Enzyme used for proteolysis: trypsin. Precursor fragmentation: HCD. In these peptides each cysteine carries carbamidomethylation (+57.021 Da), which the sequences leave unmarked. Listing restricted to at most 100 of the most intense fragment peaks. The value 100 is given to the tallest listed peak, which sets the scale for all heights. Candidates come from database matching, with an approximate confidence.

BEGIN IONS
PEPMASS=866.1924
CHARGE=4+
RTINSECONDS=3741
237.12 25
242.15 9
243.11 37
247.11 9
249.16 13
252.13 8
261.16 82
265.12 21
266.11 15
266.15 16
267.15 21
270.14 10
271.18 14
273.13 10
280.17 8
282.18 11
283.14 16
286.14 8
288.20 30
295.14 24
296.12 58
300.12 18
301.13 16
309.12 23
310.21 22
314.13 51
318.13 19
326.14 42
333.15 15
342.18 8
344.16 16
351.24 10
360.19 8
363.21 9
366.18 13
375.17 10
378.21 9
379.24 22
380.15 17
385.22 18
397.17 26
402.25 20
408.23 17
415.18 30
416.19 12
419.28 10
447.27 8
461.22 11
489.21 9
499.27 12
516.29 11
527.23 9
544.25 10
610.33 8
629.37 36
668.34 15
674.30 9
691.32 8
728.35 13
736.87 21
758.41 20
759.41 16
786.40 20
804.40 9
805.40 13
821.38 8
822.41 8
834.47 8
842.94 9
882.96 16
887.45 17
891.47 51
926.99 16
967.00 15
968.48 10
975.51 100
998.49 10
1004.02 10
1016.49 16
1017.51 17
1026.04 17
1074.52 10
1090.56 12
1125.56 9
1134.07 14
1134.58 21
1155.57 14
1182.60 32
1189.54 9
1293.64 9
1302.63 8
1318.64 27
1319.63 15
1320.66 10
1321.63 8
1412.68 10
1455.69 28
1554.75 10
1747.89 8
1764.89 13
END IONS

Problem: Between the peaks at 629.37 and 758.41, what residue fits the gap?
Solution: The gap equals 129.04 and corresponds to glutamate (E), which has a residue mass of 129.04.

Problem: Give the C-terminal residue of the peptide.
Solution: Arginine (R)

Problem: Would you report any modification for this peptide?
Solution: The answer is no.

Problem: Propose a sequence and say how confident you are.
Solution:
* IFFANQTYLPSETPAPLVHYREEELNNLR | secure, 99%

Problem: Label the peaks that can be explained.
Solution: 237.12 int(TY-CO) | 243.11 int(NQ) | 247.11 int(TY-H2O) | 252.13 int(TPA-H2O) | 261.16 b2 | 265.12 int(TY) | 266.15 int(PAP) | 267.15 int(FF-CO) | 270.14 int(TPA) | 271.18 y2-NH3 | 273.13 int(HY-CO) | 282.18 int(APL) | 288.20 y2 | 295.14 int(FF) | 296.12 int(PSE-H2O) | 300.12 int(SET-H2O) | 301.13 int(HY) | 310.21 int(PLV) | 314.13 int(PSE) | 318.13 int(SET) | 326.14 int(NQT-H2O) | 333.15 int(FAN) | 342.18 int(LNN) | 344.16 int(NQT) | 366.18 int(FFA) | 379.24 int(PAPL) | 385.22 y3-NH3 | 402.25 y3 | 408.23 b3 | 415.18 int(PSET) | 447.27 int(PLVH) | 461.22 int(FANQ) | 499.27 y4-NH3 | 516.29 y4 | 610.33 int(PLVHY) | 629.37 y5 | 668.34 y10++ | 728.35 y11-NH3++ | 736.87 y11++ | 758.41 y6 | 786.40 y12++ | 804.40 b7-H2O | 805.40 b7-NH3 | 822.41 b7 | 842.94 y13++ | 882.96 y14-NH3++ | 887.45 y7 | 891.47 y14++ | 926.99 y15++ | 967.00 y16-NH3++ | 975.51 y16++ | 998.49 y8-H2O | 1016.49 y8 | 1017.51 y17-NH3++ | 1026.04 y17++ | 1090.56 y18++ | 1125.56 y19-NH3++ | 1134.07 y19++ | 1134.58 y19++ M+1 | 1155.57 y9-NH3 | 1182.60 y20++ | 1318.64 y10-NH3 | 1320.66 y22++ | 1455.69 y11-NH3 | 1554.75 y12-NH3 | 1764.89 y14-NH3

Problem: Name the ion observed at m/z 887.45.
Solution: m/z 887.45 = y7; the last 7 residues (EELNNLR), charge 1+.

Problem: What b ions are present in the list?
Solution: b2, b3 and b7.

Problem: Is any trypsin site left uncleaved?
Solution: Missed cleavage count: 1; located after R21.